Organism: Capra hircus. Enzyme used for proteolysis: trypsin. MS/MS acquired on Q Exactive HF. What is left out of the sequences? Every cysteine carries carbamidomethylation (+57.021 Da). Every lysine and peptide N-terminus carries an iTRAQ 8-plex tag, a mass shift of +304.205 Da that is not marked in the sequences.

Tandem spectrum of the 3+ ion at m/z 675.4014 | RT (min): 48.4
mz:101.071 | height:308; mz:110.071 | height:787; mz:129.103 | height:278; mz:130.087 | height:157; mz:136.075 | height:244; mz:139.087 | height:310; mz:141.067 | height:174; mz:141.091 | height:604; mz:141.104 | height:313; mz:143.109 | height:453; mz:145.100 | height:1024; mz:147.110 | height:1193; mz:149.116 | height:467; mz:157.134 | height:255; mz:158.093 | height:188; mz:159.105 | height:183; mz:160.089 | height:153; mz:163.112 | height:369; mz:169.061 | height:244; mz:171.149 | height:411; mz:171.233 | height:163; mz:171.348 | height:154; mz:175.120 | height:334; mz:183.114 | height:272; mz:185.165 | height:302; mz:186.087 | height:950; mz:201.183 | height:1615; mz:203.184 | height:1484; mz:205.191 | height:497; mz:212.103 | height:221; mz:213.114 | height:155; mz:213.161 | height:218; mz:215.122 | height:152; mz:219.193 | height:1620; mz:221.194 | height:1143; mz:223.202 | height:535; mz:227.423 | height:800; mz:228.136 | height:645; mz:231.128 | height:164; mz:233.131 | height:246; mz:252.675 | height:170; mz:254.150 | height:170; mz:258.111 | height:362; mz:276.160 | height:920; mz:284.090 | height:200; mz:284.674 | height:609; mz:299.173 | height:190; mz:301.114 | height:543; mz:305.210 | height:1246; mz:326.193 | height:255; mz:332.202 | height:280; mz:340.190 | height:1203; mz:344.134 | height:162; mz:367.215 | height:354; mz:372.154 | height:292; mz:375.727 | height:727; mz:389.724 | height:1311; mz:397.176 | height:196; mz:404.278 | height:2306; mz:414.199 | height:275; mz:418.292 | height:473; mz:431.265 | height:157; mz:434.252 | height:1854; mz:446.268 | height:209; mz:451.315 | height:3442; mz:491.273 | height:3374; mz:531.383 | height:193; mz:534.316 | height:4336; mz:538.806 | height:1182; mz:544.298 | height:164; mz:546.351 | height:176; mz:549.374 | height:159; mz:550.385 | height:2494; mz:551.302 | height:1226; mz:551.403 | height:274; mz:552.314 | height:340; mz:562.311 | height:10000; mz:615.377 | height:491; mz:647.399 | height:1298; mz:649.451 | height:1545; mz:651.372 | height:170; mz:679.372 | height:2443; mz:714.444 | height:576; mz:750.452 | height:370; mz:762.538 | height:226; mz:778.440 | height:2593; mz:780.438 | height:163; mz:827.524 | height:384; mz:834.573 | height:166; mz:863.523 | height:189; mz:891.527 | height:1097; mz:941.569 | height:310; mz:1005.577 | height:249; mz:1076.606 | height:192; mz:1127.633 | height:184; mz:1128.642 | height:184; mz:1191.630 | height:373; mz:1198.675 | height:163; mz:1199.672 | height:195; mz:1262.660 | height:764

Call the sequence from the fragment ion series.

The precursor sits at m/z 675.4014 with charge 3+, so the neutral mass is 2023.182 Da.

y ladder from the C-terminus, baseline water + proton = 19.018:
y1 451.315: +432.297 = K(+304.21)
y2 550.385: +99.070 = V
y3 649.451: +99.066 = V
y4 762.538: +113.087 = L/I
The gap from the last y ion to the whole peptide (MH+) is 1261.65, which corresponds to an open gap

b-ion series, N-terminus onward, starting at 1.007 (a proton):
b1 404.278: +403.271 = V with the terminal +304.21
b3 679.372: +275.094 = possibly M(+15.99) + Q (order not shown)
b4 778.440: +99.068 = V
b5 891.527: +113.087 = L/I
b6 1005.577: +114.050 = N
b7 1076.606: +71.029 = A
b8 1191.630: +115.024 = D
b9 1262.660: +71.030 = A

What the steps support is V[gap 275.094]VLNADALVVK; they leave the rest open. I and L are not distinguished.

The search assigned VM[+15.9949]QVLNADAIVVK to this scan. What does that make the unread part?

Gap 275.094 -> M[+15.9949]Q (275.094)
Whole peptide: calculated 2023.196 Da, measured 2023.182.

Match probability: 0.99
What each peak is: 451.315 y1, 550.385 y2, 649.451 y3, 762.538 y4, 404.278 b1, 679.372 b3, 778.440 b4, 891.527 b5, 1005.577 b6, 1076.606 b7, 1191.630 b8, 1262.660 b9, 615.377 y9-NH3++, 714.444 b4-CH4SO, 827.524 b5-CH4SO, 941.569 b6-CH4SO, 1127.633 b8-CH4SO, 1198.675 b9-CH4SO, 651.372 a3, 863.523 a5, 301.114 NAD internal, 414.199 LNAD internal, 101.071 Imm-Q, 305.210 cleaved tag, 1128.642 b8-CH4SO isotope, 1199.672 b9-CH4SO isotope